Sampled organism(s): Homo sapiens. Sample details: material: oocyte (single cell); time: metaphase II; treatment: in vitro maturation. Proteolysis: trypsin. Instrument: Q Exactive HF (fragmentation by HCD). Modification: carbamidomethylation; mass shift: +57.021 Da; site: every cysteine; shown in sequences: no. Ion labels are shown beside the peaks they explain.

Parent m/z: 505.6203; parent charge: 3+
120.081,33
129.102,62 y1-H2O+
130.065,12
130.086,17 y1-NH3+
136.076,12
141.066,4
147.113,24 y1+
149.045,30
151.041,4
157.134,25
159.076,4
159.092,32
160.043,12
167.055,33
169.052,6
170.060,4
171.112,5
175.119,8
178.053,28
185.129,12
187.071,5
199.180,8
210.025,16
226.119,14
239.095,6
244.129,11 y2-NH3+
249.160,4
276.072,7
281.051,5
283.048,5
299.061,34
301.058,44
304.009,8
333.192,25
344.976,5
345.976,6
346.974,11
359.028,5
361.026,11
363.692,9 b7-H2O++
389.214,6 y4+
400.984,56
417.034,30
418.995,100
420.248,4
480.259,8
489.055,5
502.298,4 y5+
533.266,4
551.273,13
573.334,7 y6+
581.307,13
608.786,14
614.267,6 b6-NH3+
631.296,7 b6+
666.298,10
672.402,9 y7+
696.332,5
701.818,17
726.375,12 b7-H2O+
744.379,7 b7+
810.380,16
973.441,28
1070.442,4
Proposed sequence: QHGPPNIVVAIAGNK
Est. probability: 90%
Precursor mass error: +1.7 ppm
Share of listed intensity explained: 18%
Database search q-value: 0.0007
Species: Homo sapiens
Further peaks fit a co-eluting peptide: IADDKYNDTFWK/3 at m/z 505.91, with b2+ 185.13, y2+ 333.19, y3+ 480.26, y4+ 581.31, y5+ 696.33, y6+ 810.38, y7+ 973.44